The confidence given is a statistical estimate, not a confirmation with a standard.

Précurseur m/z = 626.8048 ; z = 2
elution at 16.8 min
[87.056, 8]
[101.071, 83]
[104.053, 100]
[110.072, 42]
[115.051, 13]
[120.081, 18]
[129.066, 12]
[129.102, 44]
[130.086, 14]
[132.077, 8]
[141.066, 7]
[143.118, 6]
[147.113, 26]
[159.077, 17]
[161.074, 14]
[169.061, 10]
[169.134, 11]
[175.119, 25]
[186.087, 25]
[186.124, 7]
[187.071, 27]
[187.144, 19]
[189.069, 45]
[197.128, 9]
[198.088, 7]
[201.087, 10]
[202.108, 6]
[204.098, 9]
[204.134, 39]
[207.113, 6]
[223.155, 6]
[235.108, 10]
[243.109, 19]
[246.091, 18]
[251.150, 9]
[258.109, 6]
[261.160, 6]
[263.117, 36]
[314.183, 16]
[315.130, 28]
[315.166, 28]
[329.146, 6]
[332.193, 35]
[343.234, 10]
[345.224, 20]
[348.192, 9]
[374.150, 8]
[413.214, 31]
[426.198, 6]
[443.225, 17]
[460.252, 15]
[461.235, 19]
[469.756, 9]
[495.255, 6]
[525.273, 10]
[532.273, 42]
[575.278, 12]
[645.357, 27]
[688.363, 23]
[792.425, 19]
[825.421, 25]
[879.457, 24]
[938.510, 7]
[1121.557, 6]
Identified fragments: 147.113 is y1 +K | 204.134 is y2 +G | 332.193 is y3 +Q | 461.235 is y4 +E | 532.273 is y5 +A | 645.357 is y6 +L | 792.425 is y7 +F | 879.457 is y8 +S | 1121.557 is y11 +GGQ | 189.069 is b2 +MG | 246.091 is b3 +G | 374.150 is b4 +Q | 129.102 is y1-H2O | 130.086 is y1-NH3 | 186.124 is y2-H2O | 314.183 is y3-H2O | 315.166 is y3-NH3 | 443.225 is y4-H2O | 495.255 is y9-H2O++ | 161.074 is a2 | 87.056 is int. GG-CO | 115.051 is int. GG | 186.087 is int. GQ | 201.087 is int. AE | 207.113 is int. SF-CO | 235.108 is int. SF | 243.109 is int. GGQ | 258.109 is int. EQ | 261.160 is int. FL | 329.146 is int. AEQ | 348.192 is int. SFL | 101.071 is Imm-Q | 104.053 is Imm-M | 120.081 is Imm-F
Peptide call: MGGQSFLAEQGK, very strong
Monoisotopic mass: 1251.5918 Da | Precursor mass error: +2.6 ppm | Cleavages seen: 11 of 11 | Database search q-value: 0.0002 | Neutral mass: 1251.595 Da | Order not shown by the fragments: none
Likely co-fragmented peptide: DAQLHLDDAVR, charge 2, m/z 626.82; its peaks: 175.119 is y1 | 187.071 is b2 | 315.130 is b3 | 345.224 is y3 | 460.252 is y4 | 575.278 is y5 | 688.363 is y6 | 825.421 is y7 | 938.510 is y8

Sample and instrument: Species of origin: Vibrio anguillarum. The proteins had been digested by trypsin. Precursors were fragmented using HCD; instrument: Q Exactive.